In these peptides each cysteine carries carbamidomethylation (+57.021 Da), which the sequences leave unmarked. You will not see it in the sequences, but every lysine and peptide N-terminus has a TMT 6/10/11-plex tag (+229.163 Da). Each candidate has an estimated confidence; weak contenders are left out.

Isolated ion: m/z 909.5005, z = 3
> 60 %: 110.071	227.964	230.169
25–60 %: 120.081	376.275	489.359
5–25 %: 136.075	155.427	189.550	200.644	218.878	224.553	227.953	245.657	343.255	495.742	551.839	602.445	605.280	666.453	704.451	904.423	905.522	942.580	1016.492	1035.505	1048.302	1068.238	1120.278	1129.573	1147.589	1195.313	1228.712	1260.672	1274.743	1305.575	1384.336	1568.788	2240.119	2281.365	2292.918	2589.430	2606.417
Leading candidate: MEDTINTLITHAQSPNELIK (prob. 0.90)
Mods: only the fixed ones
Elemental formula: C113[13C]8H202N28[15N]2O38S
Calculated monoisotopic mass: 2725.4726 Da
Intensity explained: 45%
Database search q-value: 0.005
Peak annotations: 110.071 -> immonium H, 230.169 -> whole tag, 376.275 -> y1+, 489.359 -> y2+, 602.445 -> y3+, 605.280 -> b3+, 942.580 -> y6+, 1016.492 -> b7-H2O+, 1129.573 -> b8-H2O+, 1147.589 -> b8+, 1228.712 -> y9+, 1260.672 -> b9+

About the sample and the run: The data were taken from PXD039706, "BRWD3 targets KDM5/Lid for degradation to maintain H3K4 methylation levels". The biological material was derived from Drosophila melanogaster. Sample details: material: embryos; time: 18-24 h after egg laying; extract: anti-HA immunoprecipitation; mixed conditions: BRWD3-HA IP and Oregon-R control IP, 3 replicates each. Proteolysis: trypsin. Spectra were recorded on Orbitrap Fusion using HCD fragmentation.